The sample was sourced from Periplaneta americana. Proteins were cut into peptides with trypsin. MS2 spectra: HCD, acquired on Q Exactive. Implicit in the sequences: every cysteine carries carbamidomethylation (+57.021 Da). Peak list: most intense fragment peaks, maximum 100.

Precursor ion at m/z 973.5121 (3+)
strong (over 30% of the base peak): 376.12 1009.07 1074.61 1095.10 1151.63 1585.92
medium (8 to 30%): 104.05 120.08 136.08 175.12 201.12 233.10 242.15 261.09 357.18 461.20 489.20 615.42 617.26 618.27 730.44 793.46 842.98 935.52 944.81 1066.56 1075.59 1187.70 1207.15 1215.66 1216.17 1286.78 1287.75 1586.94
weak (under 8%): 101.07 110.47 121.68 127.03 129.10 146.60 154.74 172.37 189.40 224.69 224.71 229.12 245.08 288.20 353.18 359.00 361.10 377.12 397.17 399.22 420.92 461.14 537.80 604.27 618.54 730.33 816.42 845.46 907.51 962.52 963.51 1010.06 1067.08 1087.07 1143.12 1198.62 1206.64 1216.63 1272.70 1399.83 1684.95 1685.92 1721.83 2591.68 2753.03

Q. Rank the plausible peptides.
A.
* MEDIQLGDFGQVGEIVITKDDTLILR (99%)

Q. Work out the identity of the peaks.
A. 376.12 [b3], 1095.10 [y20(2+)], 1151.63 [y21(2+)], 1009.07 [y18(2+)], 1585.92 [y14], 1074.61 [y9], 261.09 [b2], 1187.70 [y10], 461.20 [a4], 1207.15 [y22-17(2+)], 1286.78 [y11], 1216.17 [y22(2+) isotope], 935.52 [y17(2+)], 617.26 [b5], 489.20 [b4], 104.05 [imm(M)], 842.98 [y15(2+)], 615.42 [y5], 357.18 [internal DIQ], 233.10 [a2], 175.12 [y1], 793.46 [y14(2+)], 120.08 [imm(F)], 730.44 [y6], 242.15 [internal IQ], 1215.66 [y22(2+)], 201.12 [internal DI-28], 1206.64 [y22-18(2+)], 1399.83 [y12], 229.12 [internal DI], 1143.12 [y21-17(2+)], 730.33 [b6], 101.07 [imm(Q)], 1684.95 [y15], 845.46 [y7], 245.08 [internal ED], 288.20 [y2], 537.80 [y9(2+)], 399.22 [internal VGEI]

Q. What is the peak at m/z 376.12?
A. That peak, m/z 376.12, is b3: the first 3 residues (MED), charge 1+.

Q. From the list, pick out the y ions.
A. y1, y2, y5, y6, y7, y9, y10, y11, y12, y14, y15, y17, y18, y20, y21 and y22.